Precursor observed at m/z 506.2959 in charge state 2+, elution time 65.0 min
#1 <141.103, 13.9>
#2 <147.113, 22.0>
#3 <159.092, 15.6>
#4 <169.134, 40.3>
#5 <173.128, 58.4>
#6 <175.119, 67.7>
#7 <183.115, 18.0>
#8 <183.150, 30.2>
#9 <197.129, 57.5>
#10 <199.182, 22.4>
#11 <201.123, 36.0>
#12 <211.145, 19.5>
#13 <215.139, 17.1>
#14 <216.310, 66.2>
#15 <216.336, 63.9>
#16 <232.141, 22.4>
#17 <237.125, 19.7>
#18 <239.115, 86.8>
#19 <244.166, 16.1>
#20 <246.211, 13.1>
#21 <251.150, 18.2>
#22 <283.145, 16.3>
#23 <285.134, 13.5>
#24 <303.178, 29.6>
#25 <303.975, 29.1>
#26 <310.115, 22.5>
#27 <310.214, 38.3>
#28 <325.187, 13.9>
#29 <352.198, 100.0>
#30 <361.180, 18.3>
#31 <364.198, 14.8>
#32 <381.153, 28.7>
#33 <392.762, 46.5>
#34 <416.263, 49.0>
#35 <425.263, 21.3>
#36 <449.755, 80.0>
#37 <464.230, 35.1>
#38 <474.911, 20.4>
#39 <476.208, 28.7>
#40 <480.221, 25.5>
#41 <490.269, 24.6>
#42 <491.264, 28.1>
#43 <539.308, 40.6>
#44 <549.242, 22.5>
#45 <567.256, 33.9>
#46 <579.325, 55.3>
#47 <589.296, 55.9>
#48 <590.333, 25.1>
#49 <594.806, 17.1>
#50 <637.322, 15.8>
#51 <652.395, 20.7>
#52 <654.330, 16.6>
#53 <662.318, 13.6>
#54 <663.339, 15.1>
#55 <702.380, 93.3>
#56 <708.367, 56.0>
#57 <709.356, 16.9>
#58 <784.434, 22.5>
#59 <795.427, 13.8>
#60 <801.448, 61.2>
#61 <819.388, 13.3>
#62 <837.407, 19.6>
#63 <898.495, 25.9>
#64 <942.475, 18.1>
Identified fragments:
175.119 y1
232.141 y2
361.180 y3
476.208 y4
589.296 y5
702.380 y6
801.448 y7
898.495 y8
449.755 y8 2+
211.145 b2
310.214 b3
183.150 a2
Peptide call: LPVLLDEGR - secure
Theoretical neutral mass: 1010.5760 Da
Share of listed intensity explained: 26%
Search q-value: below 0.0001
Organism: Bos taurus
Precursor neutral mass: 1010.577 Da
Residues the ladder does not order: none

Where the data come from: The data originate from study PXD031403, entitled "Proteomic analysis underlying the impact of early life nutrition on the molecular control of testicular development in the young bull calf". The biological source of the sample is Bos taurus. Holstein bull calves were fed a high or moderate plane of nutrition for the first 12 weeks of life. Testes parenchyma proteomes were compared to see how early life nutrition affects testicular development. The sample: material: testes parenchyma. The protease here was trypsin. Instrument: Q Exactive; fragmentation: HCD.